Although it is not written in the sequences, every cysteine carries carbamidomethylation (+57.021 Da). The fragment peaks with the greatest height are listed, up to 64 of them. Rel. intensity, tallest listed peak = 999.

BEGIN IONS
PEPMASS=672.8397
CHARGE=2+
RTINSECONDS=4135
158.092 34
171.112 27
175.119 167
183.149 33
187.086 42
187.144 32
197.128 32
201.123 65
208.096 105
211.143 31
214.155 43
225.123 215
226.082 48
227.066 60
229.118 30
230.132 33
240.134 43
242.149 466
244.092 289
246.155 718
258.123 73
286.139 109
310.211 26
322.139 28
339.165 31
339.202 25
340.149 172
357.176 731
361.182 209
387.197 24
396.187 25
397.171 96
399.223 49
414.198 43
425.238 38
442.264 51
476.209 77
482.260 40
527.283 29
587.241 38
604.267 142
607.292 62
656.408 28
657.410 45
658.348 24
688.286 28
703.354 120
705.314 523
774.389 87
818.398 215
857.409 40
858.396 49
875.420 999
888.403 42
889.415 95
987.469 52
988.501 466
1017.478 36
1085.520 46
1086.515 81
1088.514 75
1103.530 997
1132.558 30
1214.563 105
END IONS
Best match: LQDLGLTQDDAR
How sure: 0.99
Elemental formula: C55H93N17O22
Calculated mass: 1343.6681 Da
Matched intensity: 82%
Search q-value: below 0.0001
From protein: Isobutyryl-CoA dehydrogenase (SPO0693, Q5LVK7)
Position in protein: 127-138
Protein's organism: Ruegeria pomeroyi
Neutral mass: 1343.665 Da
Peak annotations: 158.09 [y1-NH3], 171.11 [internal LG], 175.12 [y1], 201.12 [internal DL-CO], 214.16 [a2], 225.12 [b2-NH3], 229.12 [internal DL], 242.15 [b2], 244.09 [internal QD], 246.16 [y2], 286.14 [internal DLG], 339.17 [b3-H2O], 340.15 [b3-NH3], 357.18 [b3], 361.18 [y3], 399.22 [internal DLGL], 414.20 [internal QDLG], 476.21 [y4], 527.28 [b5], 587.24 [y5-NH3], 604.27 [y5], 607.29 [y11-H2O^2+], 688.29 [y6-NH3], 705.31 [y6], 818.40 [y7], 857.41 [y8-H2O], 858.40 [y8-NH3], 875.42 [y8], 988.50 [y9], 1085.52 [y10-H2O], 1103.53 [y10], 1214.56 [y11-NH3]

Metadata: The study's record names Alteromonas macleodii and Ruegeria pomeroyi DSS-3. The sample: strain: DSS-3; material: cells; medium: acetate. For digestion, trypsin was used. Instrument used: Orbitrap Fusion.